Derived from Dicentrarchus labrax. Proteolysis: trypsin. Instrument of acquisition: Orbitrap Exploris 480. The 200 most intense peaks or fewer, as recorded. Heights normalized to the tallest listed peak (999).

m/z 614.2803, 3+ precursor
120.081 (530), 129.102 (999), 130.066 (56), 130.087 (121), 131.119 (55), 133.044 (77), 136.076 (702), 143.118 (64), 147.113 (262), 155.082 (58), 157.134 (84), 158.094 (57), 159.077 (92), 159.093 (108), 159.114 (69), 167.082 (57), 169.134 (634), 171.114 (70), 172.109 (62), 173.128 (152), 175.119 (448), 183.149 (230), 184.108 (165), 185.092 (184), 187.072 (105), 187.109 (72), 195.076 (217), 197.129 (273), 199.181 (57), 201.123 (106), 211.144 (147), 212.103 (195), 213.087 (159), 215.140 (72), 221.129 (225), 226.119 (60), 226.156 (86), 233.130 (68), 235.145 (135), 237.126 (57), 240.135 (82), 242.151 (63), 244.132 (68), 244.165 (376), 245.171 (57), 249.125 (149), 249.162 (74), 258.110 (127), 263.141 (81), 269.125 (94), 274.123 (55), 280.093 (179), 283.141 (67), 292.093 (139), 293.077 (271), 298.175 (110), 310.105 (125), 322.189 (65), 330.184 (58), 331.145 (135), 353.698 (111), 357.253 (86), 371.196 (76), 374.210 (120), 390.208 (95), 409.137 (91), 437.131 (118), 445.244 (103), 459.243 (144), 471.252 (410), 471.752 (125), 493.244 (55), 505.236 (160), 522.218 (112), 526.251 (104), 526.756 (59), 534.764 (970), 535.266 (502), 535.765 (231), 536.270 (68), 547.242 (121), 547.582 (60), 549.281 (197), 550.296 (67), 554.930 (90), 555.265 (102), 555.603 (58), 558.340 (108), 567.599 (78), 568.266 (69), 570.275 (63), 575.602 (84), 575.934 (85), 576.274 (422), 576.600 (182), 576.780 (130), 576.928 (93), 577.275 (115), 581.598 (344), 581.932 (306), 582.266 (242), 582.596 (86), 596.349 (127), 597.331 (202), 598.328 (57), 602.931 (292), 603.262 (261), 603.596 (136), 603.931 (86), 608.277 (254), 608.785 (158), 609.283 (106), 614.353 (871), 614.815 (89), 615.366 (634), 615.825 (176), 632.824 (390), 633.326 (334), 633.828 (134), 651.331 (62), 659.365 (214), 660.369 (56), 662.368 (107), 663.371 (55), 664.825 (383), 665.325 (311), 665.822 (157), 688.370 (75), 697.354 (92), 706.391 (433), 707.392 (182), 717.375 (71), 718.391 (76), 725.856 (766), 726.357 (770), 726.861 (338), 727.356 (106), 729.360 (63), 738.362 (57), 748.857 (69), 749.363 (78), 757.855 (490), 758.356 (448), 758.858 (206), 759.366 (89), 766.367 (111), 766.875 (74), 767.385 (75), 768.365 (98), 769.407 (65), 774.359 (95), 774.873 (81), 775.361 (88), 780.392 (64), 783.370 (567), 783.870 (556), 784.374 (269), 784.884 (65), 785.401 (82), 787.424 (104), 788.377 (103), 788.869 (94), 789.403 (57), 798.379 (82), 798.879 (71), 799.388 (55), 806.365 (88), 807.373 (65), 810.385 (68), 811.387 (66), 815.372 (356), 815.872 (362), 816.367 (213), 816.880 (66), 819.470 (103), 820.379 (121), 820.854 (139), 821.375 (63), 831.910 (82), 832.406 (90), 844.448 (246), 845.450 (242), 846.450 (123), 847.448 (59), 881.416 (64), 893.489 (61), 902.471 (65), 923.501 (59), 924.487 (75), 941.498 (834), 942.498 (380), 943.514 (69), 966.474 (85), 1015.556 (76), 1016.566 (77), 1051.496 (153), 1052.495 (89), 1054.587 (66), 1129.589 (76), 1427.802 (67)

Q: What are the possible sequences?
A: NPDGELM[+15.9949]PWC[+57.0215]FFRR 99%

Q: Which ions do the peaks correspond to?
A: {"175.119": "y1 +R", "534.764": "y7^2+", "608.277": "y8^2+ +M[+15.9949]", "664.825": "y9^2+ +L", "757.855": "y11^2+ +GE", "815.372": "y12^2+ +D", "212.103": "b2 +NP", "158.094": "y1-NH3", "768.365": "y5-NH3", "1051.496": "y7-NH3", "526.251": "y7-NH3^2+", "632.824": "y9-CH4SO^2+", "725.856": "y11-CH4SO^2+", "748.857": "y11-H2O^2+", "783.370": "y12-CH4SO^2+", "806.365": "y12-H2O^2+", "195.076": "b2-NH3", "310.105": "b3-NH3", "184.108": "a2", "120.081": "immonium F", "133.044": "immonium C(cam)", "159.093": "immonium W", "526.756": "y7-NH3^2+ M+1", "535.266": "y7^2+ M+1", "535.765": "y7^2+ M+2", "536.270": "y7^2+ M+3", "633.326": "y9-CH4SO^2+ M+1", "633.828": "y9-CH4SO^2+ M+2", "665.325": "y9^2+ M+1", "665.822": "y9^2+ M+2", "726.357": "y11-CH4SO^2+ M+1", "726.861": "y11-CH4SO^2+ M+2", "727.356": "y11-CH4SO^2+ M+3", "749.363": "y11-H2O^2+ M+1", "758.356": "y11^2+ M+1", "758.858": "y11^2+ M+2", "759.366": "y11^2+ M+3", "783.870": "y12-CH4SO^2+ M+1", "784.374": "y12-CH4SO^2+ M+2", "815.872": "y12^2+ M+1", "816.367": "y12^2+ M+2", "1052.495": "y7-NH3 M+1"}